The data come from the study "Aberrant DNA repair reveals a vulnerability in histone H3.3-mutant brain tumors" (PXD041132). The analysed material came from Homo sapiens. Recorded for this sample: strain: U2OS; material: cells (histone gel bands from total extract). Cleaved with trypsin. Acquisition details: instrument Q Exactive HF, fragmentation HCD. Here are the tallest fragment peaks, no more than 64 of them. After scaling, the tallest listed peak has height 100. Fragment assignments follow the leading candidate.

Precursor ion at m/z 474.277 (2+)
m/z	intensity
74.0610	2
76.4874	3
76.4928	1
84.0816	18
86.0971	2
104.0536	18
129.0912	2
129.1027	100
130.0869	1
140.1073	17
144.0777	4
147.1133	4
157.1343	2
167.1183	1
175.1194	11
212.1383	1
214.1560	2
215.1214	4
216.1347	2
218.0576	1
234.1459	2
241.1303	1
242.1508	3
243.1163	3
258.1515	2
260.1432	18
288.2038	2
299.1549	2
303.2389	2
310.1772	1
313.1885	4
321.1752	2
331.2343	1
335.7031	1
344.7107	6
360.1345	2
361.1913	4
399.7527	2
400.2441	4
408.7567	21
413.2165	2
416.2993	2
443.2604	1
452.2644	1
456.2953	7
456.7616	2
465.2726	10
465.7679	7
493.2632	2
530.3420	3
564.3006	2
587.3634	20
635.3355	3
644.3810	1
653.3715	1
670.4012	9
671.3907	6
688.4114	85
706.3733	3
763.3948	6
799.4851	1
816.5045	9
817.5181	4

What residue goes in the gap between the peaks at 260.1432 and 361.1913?
Taking the difference yields 101.0481, in agreement with threonine (T), residue mass 101.0477.

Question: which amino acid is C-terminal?
Arginine, i.e. R.

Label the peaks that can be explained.
175.1194 [y1 +R], 288.2038 [y2 +I], 416.2993 [y3 +K], 530.3420 [y4 +N], 587.3634 [y5 +G], 688.4114 [y6 +T], 344.7107 [y6 2+], 816.5045 [y7 +K], 408.7567 [y7 2+], 260.1432 [b2 +MK], 361.1913 [b3 +T], 670.4012 [y6-H2O], 671.3907 [y6-NH3], 335.7031 [y6-H2O 2+], 799.4851 [y7-NH3], 399.7527 [y7-H2O 2+], 400.2441 [y7-NH3 2+], 243.1163 [b2-NH3], 465.2726 [precursor-H2O 2+], 465.7679 [precursor-NH3 2+], 74.0610 [imm T], 84.0816 [imm K-NH3], 86.0971 [imm L/I], 104.0536 [imm M]

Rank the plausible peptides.
MKTGNKIR - 99%

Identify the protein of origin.
Putative ribosomal protein eL39-like 5 (RPL39P5, Q59GN2), residues 29 to 36 (other genes whose proteins hold it: 1).